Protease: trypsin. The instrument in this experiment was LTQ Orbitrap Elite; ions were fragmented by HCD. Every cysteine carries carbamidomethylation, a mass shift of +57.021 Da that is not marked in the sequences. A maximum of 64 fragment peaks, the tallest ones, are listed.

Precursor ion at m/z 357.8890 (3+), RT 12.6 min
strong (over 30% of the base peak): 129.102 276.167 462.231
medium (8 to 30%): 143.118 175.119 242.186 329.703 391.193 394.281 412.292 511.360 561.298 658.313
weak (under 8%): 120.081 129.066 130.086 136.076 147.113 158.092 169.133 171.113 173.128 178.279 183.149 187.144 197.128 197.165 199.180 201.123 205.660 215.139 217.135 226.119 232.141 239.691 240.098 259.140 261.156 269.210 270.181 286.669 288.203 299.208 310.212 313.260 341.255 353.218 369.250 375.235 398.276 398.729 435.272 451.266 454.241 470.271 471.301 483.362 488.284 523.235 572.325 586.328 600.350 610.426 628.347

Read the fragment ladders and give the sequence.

Taking the precursor at m/z 357.8890 with its charge of 3+, we get a neutral mass of 1070.645 Da.

The y ladder begins at 19.018 (water plus a proton) and is read from the C-terminus:
y1 175.119: +156.101 = R
y2 276.167: +101.048 = T
y3 391.193: +115.026 = D
y4 462.231: +71.038 = A
y5 561.298: +99.067 = V
Whole peptide (MH+) minus the last y ion: 510.35 = an unresolved gap

b ladder from the N-terminus, baseline proton = 1.007:
b2 171.113: +170.106 = a gap (could be A + V, or G + L/I, in either order)
b3 299.208: +128.095 = K
b4 412.292: +113.084 = L/I
b5 511.360: +99.068 = V
b6 610.426: +99.066 = V

What the steps support is <170.106>KLVVADTR; they leave the rest open. Mass does not tell L from I, so L stands for either.

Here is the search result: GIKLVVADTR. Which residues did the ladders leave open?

170.106 = GI (calculated 170.106)
The whole peptide comes to 1070.645 Da, against 1070.645 measured.

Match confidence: 99%
Identified fragments:
175.119,y1
276.167,y2
391.193,y3
462.231,y4
561.298,y5
171.113,b2
299.208,b3
412.292,b4
511.360,b5
610.426,b6
158.092,y1-NH3
259.140,y2-NH3
394.281,b4-H2O
143.118,a2
483.362,a5
242.186,internal-IK
270.181,internal-VVA
341.255,internal-KLV